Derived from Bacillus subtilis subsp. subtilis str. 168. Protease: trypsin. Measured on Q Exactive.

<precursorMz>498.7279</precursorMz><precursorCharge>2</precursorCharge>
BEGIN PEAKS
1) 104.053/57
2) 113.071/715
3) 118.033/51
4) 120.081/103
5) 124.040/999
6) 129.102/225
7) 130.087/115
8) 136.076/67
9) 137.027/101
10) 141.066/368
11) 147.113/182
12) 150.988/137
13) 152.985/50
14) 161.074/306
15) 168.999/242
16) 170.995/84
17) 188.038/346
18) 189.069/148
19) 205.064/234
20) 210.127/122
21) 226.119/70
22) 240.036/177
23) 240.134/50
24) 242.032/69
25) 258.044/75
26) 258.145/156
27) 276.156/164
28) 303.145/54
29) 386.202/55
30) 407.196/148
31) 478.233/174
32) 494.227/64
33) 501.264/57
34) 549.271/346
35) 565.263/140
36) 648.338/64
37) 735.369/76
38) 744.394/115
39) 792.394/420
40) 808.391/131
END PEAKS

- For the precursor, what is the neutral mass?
  995.441 Da, obtained as 2 × (m/z − 1.00728).

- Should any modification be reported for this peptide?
  Yes. On the peptide: oxidation on M2.

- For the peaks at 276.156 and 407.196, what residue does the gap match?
  The interval measures 131.040 and matches methionine (M), residue mass 131.040.

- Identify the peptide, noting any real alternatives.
  GM(ox)GSVAAMEK
Match confidence: 99%
Alternatives: none found

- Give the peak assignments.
  Imm-M (104.053) | y1-H2O (129.102) | y1-NH3 (130.087) | b2-CH4SO (141.066) | y1 (147.113) | b2 (205.064) | y2-H2O (258.145) | y2 (276.156) | y3 (407.196) | y4 (478.233) | y5 (549.271) | y6 (648.338) | y7 (735.369) | y8 (792.394)

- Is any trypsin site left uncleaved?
  Count: 0.